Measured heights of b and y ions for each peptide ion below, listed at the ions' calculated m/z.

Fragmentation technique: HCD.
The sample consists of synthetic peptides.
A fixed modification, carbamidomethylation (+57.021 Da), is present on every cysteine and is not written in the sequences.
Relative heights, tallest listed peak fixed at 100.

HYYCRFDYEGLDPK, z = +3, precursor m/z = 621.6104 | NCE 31
-----
[147.113, 12] "y1"
[244.166, 100] "y2"
[301.130, 24] "b2"
[464.193, 2] "b3"
[521.714, 8] "b7(2+)"
[603.245, 4] "b8(2+)"
[667.767, 12] "b9(2+)"
[696.277, 12] "b10(2+)"
[752.819, 4] "b11(2+)"
[780.325, 1] "b5"
[781.851, 4] "y12(2+)"
[810.333, 57] "b12(2+)"
[863.383, 4] "y13(2+)"
[1042.420, 3] "b7"
[1205.483, 1] "b8"
[1391.547, 1] "b10"
-----

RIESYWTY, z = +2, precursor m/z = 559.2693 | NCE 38
-----
[182.081, 100] "y1"
[270.192, 3] "b2"
[283.129, 36] "y2"
[399.235, 13] "b3"
[418.208, 2] "b6(2+)"
[486.267, 24] "b4"
[649.330, 68] "b5"
[835.410, 37] "b6"
[936.457, 9] "b7"
-----

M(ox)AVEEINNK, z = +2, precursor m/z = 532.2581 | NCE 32
-----
[147.113, 9] "y1"
[219.080, 64] "b2"
[261.156, 19] "y2"
[318.148, 61] "b3"
[375.199, 35] "y3"
[423.222, 2] "y7(2+)"
[447.191, 5] "b4"
[488.283, 30] "y4"
[576.233, 6] "b5"
[617.325, 33] "y5"
[689.317, 2] "b6"
[746.368, 100] "y6"
[845.436, 73] "y7"
[916.473, 21] "y8"
-----